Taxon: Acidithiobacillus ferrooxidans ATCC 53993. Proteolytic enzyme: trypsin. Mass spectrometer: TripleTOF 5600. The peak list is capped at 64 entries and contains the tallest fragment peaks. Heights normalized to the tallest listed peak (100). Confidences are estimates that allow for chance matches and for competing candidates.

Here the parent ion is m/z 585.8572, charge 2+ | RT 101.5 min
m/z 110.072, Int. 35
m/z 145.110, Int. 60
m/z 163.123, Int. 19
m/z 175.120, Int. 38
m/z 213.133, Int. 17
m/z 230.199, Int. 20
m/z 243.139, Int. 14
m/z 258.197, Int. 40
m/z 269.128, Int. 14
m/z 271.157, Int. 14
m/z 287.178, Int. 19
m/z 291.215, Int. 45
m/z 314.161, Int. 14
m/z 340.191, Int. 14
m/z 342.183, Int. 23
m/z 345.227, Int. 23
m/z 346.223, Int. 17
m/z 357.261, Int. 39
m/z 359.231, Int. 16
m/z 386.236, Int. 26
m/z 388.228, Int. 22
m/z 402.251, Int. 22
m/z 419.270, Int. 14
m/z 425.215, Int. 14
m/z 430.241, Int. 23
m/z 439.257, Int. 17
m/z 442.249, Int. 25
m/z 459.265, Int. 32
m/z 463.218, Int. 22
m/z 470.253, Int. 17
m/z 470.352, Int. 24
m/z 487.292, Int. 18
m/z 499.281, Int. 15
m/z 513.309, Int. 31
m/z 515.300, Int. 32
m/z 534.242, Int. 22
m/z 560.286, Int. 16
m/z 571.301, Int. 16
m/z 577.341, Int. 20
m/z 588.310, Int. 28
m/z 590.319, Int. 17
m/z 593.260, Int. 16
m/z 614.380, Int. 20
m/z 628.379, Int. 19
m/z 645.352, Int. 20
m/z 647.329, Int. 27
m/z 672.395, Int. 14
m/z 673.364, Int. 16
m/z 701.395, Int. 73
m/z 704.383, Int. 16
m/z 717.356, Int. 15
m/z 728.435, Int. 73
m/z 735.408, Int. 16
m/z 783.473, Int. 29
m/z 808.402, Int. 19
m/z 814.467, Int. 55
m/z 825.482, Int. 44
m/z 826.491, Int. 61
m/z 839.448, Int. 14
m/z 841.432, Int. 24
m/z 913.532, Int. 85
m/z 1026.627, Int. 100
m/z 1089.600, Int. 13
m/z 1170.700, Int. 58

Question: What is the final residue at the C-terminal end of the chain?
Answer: It is arginine (R).

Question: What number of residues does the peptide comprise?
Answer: Peptide length = 9 residues.

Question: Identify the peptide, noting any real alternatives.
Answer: (itraq4)-IVLLEGNLR (0.99)

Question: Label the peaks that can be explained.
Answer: 175.12 (y(1)) | 402.25 (y(3)) | 459.27 (y(4)) | 588.31 (y(5)) | 701.40 (y(6)) | 814.47 (y(7)) | 913.53 (y(8)) | 258.20 (b(1)) | 357.26 (b(2)) | 470.35 (b(3)) | 442.25 (y(4)-NH3) | 230.20 (a(1)) | 145.11 (tag ion)